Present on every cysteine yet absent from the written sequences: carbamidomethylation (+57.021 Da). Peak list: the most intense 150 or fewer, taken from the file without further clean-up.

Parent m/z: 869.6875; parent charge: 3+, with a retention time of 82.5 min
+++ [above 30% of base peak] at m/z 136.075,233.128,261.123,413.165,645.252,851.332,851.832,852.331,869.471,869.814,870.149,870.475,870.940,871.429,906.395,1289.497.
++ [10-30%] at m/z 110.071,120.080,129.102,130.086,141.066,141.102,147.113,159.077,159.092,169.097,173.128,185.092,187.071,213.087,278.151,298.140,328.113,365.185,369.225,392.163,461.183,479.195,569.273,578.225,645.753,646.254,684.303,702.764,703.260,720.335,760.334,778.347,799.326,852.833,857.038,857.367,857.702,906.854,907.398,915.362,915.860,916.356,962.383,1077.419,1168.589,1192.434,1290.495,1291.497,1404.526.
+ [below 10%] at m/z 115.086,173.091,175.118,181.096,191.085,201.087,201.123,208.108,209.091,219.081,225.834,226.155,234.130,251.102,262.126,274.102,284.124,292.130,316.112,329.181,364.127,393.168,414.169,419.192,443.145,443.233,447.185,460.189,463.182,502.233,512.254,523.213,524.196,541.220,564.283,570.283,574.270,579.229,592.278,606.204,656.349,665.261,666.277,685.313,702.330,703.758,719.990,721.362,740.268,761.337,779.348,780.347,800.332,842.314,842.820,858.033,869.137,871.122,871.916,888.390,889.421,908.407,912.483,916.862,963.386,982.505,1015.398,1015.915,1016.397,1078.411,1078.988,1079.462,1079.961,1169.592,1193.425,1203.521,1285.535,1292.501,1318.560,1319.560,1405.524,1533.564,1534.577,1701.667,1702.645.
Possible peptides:
1. GEPYMSIQPAEDPDDYDDGFSMK (confident)
Modifications: none | Molecular formula: C112H159N25O43S2 | Monoisotopic mass: 2606.0465 Da | Precursor error: -2.2 ppm | Share of listed intensity explained: 66% | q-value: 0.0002 | Measured neutral mass: 2606.041 Da
Fragment matches: imm(F) at 120.08, y1-H2O at 129.10, y1-NH3 at 130.09, imm(Y) at 136.08, internal PA-CO at 141.10, y1 at 147.11, a2 at 159.08, internal PA at 169.10, internal AE-CO at 173.09, internal SI-CO at 173.13, internal DP-CO at 185.09, b2 at 187.07, internal MS-CO at 191.09, internal AE at 201.09, internal SI at 201.12, internal DP at 213.09, internal MS at 219.08, y2-NH3 at 261.12, y2-NH3 isotope at 262.13, y2 at 278.15, b3 at 284.12, internal GFS at 292.13, internal PAE at 298.14, internal AED at 316.11, internal DPD at 328.11, internal SIQ at 329.18, y3 at 365.19, internal PYM at 392.16, internal PYM isotope at 393.17, internal PAED at 413.17, internal PAED isotope at 414.17, a4 at 419.19, b4 at 447.19, internal PYMS at 479.20, y4 at 512.25, y5 at 569.27, b5 at 578.23, b5 isotope at 579.23, internal PYMSI at 592.28, internal PDDYD at 606.20, y11 2+ at 645.25, y11 2+ isotope at 645.75, y11 2+ 2nd isotope at 646.25, b6 at 665.26, y6 at 684.30, y6 isotope at 685.31, y12 2+ at 702.76, y12 2+ isotope at 703.26, y12 2+ 2nd isotope at 703.76, internal PYMSIQ at 720.34, b7-H2O at 760.33, b7-H2O isotope at 761.34, b7 at 778.35, b7 isotope at 779.35, b7 2nd isotope at 780.35, y7 at 799.33, y7 isotope at 800.33, y15 2+ at 851.33, y15 2+ isotope at 851.83, y15 2+ 2nd isotope at 852.33, y15 2+ 3rd isotope at 852.83, b8-H2O at 888.39, b8 at 906.40, y16-NH3 2+ at 906.85, b8 isotope at 907.40, b8 2nd isotope at 908.41, y16 2+ at 915.36, y16 2+ isotope at 915.86, y16 2+ 2nd isotope at 916.36, y16 2+ 3rd isotope at 916.86, y8 at 962.38, y8 isotope at 963.39, y9 at 1077.42, y10 at 1192.43, b11 at 1203.52, y11 at 1289.50, y11 isotope at 1290.50, y11 2nd isotope at 1291.50, y11 3rd isotope at 1292.50, b12 at 1318.56, b12 isotope at 1319.56, y12 at 1404.53, y12 isotope at 1405.52, y13 at 1533.56, y13 isotope at 1534.58, y15 at 1701.67

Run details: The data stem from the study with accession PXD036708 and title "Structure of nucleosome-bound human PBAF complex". Organism(s): Homo sapiens. Recorded for this sample: strain: Expi293F; material: purified recombinant PBAF complex bound to acetylated nucleosome; treatment: DSS cross-linking with ADP-BeF3. The protease here was trypsin. Instrument = Q Exactive; fragmentation = HCD.